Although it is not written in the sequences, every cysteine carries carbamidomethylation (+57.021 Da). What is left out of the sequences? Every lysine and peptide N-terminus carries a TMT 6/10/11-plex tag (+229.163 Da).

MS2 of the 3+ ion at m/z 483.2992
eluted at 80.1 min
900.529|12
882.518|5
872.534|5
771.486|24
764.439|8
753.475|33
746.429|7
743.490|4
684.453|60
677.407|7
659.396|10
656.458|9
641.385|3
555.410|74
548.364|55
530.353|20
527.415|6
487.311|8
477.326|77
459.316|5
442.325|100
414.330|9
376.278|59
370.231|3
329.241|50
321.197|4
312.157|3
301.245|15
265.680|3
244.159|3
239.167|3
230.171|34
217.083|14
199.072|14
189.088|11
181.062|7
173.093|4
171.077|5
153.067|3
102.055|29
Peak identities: 102.055 [imm(E)], 173.093 [internal AT], 189.088 [internal ES-CO], 199.072 [internal ES-H2O], 217.083 [internal ES], 230.171 [whole tag], 239.167 [y2^2+], 265.680 [y3-H2O^2+], 301.245 [a1], 329.241 [b1], 376.278 [y1], 414.330 [a2], 442.325 [b2], 459.316 [y2-H2O], 477.326 [y2], 527.415 [a3], 530.353 [y3-H2O], 548.364 [y3], 555.410 [b3], 656.458 [a4], 659.396 [y4-H2O], 677.407 [y4], 684.453 [b4], 743.490 [a5], 746.429 [y5-H2O], 753.475 [b5-H2O], 764.439 [y5], 771.486 [b5], 872.534 [a6], 882.518 [b6-H2O], 900.529 [b6]
Assignment: VILESEATK (prob. 99%)
Modifications: only the fixed ones
Monoisotopic mass: 1446.8699 Da
Error: +4.0 ppm
Explained intensity: 95%
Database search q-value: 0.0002
Protein match: Transcriptional regulator, GntR family (Dhaf_2044, B8FRU3)
Location: 91-99
Taxon: Desulfitobacterium hafniense
Neutral mass: 1446.876 Da

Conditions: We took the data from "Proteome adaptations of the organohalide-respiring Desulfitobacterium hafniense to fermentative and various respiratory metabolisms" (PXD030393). This one is from Desulfitobacterium hafniense DCB-2. Recorded for this sample: strain: DCB-2; material: cells; extract: OFF-Gel peptide fraction; fraction: 02. Enzyme used for proteolysis: trypsin. Precursors were fragmented using HCD; instrument: Orbitrap Fusion Lumos.